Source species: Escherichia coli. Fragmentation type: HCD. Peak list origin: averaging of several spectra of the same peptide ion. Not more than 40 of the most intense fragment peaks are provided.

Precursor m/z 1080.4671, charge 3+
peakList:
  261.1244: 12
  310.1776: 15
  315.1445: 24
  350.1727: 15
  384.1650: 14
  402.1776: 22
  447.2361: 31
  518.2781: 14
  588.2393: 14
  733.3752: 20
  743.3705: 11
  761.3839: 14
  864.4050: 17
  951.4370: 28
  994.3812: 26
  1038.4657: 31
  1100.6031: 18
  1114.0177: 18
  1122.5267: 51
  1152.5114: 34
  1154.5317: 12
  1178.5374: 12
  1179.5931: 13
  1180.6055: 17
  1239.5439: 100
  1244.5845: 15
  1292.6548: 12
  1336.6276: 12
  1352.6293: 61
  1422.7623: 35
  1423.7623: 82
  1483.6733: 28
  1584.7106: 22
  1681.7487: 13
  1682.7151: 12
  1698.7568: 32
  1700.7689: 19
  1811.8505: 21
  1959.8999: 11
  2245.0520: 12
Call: GWC[Carbamidomethyl]ADYNEPTSFLNTMLSNSSMNTAHYK [high]
Monoisotopic mass: 3238.3794 Da; Cleavages seen: 15 of 27; Protein: Periplasmic oligopeptide-binding protein OppA (oppA, P23843); Protein's organism: Escherichia coli; Order not shown by the fragments: G1-E8, P9-F12, N23-T24, Y27-K28
Annotated peaks:
- y2, 310.1776
- y3, 447.2361
- y4, 518.2781
- y6, 733.3752
- y7, 864.4050
- y8, 951.4370
- y9, 1038.4657
- y10, 1152.5114
- y11, 1239.5439
- y12, 1352.6293
- y13, 1483.6733
- y14, 1584.7106
- y15, 1698.7568
- y16, 1811.8505
- y20(2+), 1122.5267
- y15-NH3, 1681.7487
- y20-NH3(2+), 1114.0177
- y21-NH3(2+), 1178.5374